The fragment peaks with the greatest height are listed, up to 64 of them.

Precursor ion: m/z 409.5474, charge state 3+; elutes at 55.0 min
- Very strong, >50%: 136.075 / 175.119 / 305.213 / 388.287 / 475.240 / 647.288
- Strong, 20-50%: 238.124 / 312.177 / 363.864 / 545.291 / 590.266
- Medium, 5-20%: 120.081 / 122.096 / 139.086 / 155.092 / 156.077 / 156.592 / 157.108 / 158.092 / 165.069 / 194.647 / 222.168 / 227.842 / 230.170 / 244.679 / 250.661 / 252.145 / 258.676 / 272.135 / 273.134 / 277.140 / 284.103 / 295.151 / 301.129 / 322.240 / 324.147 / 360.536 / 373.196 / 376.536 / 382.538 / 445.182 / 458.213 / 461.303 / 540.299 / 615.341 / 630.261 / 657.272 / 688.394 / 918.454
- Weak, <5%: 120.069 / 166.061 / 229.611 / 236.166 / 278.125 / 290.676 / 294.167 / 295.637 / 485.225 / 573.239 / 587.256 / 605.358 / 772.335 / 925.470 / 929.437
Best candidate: M(+15.99)K(+304.21)GDYHR 99%
Modified residues: oxidation on M1 and a TMTpro tag on K2 | Formula: C46[13C]7H84N14[15N]2O15S | Precursor mass error: +0.4 ppm | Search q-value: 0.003 | Source protein: 14-3-3 protein epsilon (YWHAE, P62258) | Position in protein: 124-130 | Organism: Homo sapiens | Order not shown by the fragments: none
What each peak is:
y1	175.119
y2	312.177
y2++	156.592
y3	475.240
y3++	238.124
y4	590.266
y4++	295.637
y5	647.288
y5++	324.147
y6++	540.299
y6+++	360.536
b2++	290.676
y1-H2O	157.108
y1-NH3	158.092
y2-H2O	294.167
y2-NH3	295.151
y3-NH3	458.213
y3-NH3++	229.611
y4-NH3	573.239
y5-NH3	630.261
b4-CH4SO	688.394
int(YH-CO)	273.134
int(YH)	301.129
int(K(+304.21)GD)	605.358
Imm-Y	136.075
whole tag	305.213

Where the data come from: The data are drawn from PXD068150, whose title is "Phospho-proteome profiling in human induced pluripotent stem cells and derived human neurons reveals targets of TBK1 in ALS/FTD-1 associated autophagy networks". The sample was taken from Homo sapiens. The study identifies TBK1 phosphorylation targets linked to ALS/FTD by comparing isogenic induced pluripotent stem cell lines with different TBK1 genotypes, both as proliferating stem cells and as induced excitatory neurons. Samples were multiplexed with TMTpro 18-plex labels and analysed by phosphoproteomics normalised to protein abundance. Conditions of this sample: method: TMTpro 18-plex, Orbitrap HCD MS2. Protease used: trypsin. Acquired with HCD fragmentation.